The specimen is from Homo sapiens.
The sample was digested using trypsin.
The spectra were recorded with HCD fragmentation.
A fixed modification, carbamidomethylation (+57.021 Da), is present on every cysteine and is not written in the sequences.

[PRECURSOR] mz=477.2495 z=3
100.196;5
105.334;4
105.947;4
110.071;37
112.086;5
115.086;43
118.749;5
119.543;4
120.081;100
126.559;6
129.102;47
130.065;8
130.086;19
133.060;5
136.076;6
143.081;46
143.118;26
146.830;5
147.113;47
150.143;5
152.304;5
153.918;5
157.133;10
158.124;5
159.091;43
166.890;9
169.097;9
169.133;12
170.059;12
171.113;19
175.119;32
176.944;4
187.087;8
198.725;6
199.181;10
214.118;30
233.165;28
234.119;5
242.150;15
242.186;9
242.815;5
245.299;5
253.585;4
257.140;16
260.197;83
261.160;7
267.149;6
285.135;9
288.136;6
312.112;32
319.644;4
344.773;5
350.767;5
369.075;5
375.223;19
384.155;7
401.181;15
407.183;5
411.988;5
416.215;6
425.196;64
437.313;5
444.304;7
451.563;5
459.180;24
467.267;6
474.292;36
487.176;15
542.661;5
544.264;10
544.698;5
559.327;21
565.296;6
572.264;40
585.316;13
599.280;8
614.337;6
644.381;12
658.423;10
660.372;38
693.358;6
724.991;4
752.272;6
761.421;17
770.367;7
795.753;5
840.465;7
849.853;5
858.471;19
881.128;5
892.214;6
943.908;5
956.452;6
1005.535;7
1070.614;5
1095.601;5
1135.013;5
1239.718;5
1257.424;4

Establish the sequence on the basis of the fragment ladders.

For the precursor at m/z 477.2495 in charge state 3+, the neutral mass is 1428.727 Da.

The y series goes from the C-terminus, and its starting value is water plus a proton (19.018):
y1 147.113: +128.095 = K
y2 260.197: +113.084 = L/I
y3 375.223: +115.026 = D
y4 474.292: +99.069 = V
y5 660.372: +186.080 = W
y6 761.421: +101.049 = T
y7 858.471: +97.050 = P
y8 1005.535: +147.064 = F
Whole peptide (MH+) minus the last y ion: 424.20 = a gap, not read here

b ions read from the N-terminal end; the starting point is a proton (1.007):
b2 288.136: +287.129 = a gap that may be M + R, or T + W (this step gives no order)
b3 425.196: +137.060 = H
b4 572.264: +147.068 = F
b6 770.367: +198.103 = a gap that may be P + T (this step gives no order)
b7 956.452: +186.085 = W

Together the steps give (287.129 Da)HFPTWVDLK, with each open stretch written as its mass. I and L are not distinguished.

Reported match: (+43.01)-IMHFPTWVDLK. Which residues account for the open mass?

287.129 = (+43.01)-IM (calculated 287.130)
Whole peptide: calculated 1428.722 Da, measured 1428.727.

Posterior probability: 99%
Labelled peaks: [(110.071, "H immonium"), (120.081, "F immonium"), (129.102, "a1"), (130.086, "y1-NH3"), (147.113, "y1"), (159.091, "W immonium"), (242.186, "y2-H2O"), (257.140, "internal HF-CO"), (260.197, "y2"), (285.135, "internal HF"), (288.136, "b2"), (375.223, "y3"), (401.181, "internal WVD"), (407.183, "b3-H2O"), (425.196, "b3"), (474.292, "y4"), (572.264, "b4"), (599.280, "internal PTWVD"), (660.372, "y5"), (761.421, "y6"), (770.367, "b6"), (840.465, "y7-H2O"), (858.471, "y7"), (956.452, "b7"), (1005.535, "y8")]